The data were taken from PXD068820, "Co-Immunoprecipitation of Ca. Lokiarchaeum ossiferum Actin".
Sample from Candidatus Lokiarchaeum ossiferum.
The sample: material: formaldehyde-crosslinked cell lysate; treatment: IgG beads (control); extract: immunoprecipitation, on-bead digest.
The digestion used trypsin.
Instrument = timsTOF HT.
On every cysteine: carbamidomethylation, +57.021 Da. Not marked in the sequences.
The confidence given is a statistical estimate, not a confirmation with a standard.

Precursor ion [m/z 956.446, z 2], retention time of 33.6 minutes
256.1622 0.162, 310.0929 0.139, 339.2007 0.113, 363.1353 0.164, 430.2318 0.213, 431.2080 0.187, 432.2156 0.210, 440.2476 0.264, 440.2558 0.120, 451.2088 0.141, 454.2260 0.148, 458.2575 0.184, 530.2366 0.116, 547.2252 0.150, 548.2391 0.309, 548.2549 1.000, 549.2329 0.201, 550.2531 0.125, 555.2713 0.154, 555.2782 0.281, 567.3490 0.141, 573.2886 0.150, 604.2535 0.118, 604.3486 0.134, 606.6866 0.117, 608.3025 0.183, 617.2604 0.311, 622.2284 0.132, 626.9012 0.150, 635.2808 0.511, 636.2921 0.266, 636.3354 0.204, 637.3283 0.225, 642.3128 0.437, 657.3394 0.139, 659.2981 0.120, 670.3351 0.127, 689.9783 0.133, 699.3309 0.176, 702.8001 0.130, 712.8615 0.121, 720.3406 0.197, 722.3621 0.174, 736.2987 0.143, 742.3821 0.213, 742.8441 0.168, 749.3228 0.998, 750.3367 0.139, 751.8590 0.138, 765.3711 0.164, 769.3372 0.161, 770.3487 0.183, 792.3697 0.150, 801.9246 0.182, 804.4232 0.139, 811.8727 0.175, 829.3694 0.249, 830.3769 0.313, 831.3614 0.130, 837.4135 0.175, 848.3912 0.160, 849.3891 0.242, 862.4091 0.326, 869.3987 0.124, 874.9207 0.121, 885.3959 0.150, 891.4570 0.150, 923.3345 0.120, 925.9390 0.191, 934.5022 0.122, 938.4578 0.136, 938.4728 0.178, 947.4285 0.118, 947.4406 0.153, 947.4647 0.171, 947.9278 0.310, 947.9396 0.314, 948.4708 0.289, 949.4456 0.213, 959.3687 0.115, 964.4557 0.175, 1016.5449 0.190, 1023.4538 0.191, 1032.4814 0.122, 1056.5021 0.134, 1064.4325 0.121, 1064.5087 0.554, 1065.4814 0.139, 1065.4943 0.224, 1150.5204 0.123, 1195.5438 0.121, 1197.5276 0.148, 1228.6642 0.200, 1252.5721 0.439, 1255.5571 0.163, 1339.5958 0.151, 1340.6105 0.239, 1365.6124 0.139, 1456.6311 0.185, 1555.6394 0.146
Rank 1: AAITTDSGMTTLNSPCSGK (confident)
Modifications: only the fixed ones; Chemical formula: C76H130N22O31S2; Calculated monoisotopic mass: 1910.8714 Da; Explained intensity: 43%; Bonds covered: 12 of 18; From protein: GTP-binding protein (NEF87_002033, A0ABY6HQG9); Location: 63-81; Protein's organism: Candidatus Lokiarchaeum; Peptide ends: one end was not made by the enzyme
Peak assignments: b(3) 256.1622; b(4)-H2O 339.2007; int(TTLN) 430.2318; b(5)-H2O 440.2476; b(5) 458.2575; y(5)-H2O 530.2366; y(5) 548.2549; b(6)-H2O 555.2782; b(6) 573.2886; y(6)-H2O 617.2604; y(6) 635.2808; b(7)-H2O 642.3128; b(8)-H2O 699.3309; y(7) 749.3228; y(15)-H2O^2 769.3372; b(9)-H2O 830.3769; b(9) 848.3912; y(8) 862.4091; y(17)^2 885.3959; p-H2O^2 947.4406; p-NH3^2 947.9278; p-H2O^2 iso1 947.9396; b(10) 949.4456; b(11)-H2O 1032.4814; y(10) 1064.5087; y(11) 1195.5438; y(12) 1252.5721; y(13) 1339.5958; y(13) iso1 1340.6105